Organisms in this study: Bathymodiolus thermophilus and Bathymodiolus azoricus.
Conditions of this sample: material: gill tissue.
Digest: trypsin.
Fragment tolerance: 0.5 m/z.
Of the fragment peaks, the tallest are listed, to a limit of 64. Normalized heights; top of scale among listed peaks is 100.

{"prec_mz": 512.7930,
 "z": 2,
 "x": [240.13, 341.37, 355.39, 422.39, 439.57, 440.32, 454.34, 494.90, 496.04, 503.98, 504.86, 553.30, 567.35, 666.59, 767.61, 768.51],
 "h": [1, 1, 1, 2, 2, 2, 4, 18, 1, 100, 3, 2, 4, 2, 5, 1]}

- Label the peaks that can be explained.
  454.34 (y_4), 567.35 (y_5 +I), 767.61 (y_7 +TV), 440.32 (b_4-H2O), 503.98 (precursor-H2O²⁺), 768.51 (y_7+i)

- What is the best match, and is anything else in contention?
  EQTVIVHAK
Confidence: 99%

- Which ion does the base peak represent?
  Peak at m/z 503.98, assigned precursor-H2O²⁺: the whole peptide after loss of water.

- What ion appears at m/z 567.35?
  The ion observed at m/z 567.35 is y_5. It represents the last 5 residues (IVHAK), charge 1+.

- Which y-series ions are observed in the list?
  y4, y5 and y7.